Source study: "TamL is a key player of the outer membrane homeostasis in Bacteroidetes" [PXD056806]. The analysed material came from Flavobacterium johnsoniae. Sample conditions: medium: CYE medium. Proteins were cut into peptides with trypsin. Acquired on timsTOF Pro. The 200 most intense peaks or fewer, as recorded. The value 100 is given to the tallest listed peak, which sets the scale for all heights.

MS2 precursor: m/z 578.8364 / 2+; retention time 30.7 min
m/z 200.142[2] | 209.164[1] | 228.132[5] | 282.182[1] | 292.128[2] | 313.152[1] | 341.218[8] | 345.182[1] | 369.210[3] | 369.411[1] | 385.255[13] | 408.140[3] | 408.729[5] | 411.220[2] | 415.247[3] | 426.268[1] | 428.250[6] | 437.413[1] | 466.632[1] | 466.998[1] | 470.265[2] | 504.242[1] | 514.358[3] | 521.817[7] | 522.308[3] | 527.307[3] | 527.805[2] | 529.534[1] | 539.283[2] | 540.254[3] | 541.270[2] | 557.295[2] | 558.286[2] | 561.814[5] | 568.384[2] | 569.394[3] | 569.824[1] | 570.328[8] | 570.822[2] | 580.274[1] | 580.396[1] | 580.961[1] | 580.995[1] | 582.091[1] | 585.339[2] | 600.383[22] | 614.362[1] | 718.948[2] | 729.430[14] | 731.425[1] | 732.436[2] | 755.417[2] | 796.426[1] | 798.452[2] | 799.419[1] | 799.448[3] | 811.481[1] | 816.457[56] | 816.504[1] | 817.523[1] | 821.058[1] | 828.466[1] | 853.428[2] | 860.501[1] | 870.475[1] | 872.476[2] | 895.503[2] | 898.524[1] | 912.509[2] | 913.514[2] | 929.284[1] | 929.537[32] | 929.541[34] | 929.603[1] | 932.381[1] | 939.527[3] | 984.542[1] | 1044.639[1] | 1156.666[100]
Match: NLLSESKPLR
Certainty: confident
PTMs: none
Calculated monoisotopic mass: 1155.6612 Da
Source protein: GCN5-related N-acetyltransferase (Fjoh_2015, A5FIB9)
Residues: 136-145
Organism: Flavobacterium johnsoniae
Residues whose order the peaks leave open: S6-K7, P8-R10
Peak assignments: 200.142: a2 | 228.132: b2 | 341.218: b3 | 385.255: y3 | 408.729: y7(2+) | 411.220: b4-NH3 | 426.268: internal-SKPL | 428.250: b4 | 521.817: y9(2+) | 539.283: b5-H2O | 557.295: b5 | 570.328: precursor-NH3(2+) | 600.383: y5 | 729.430: y6 | 798.452: y7-H2O | 816.457: y7 | 912.509: y8-NH3 | 913.514: y8-NH3 iso1 | 929.541: y8 | 1156.666: precursor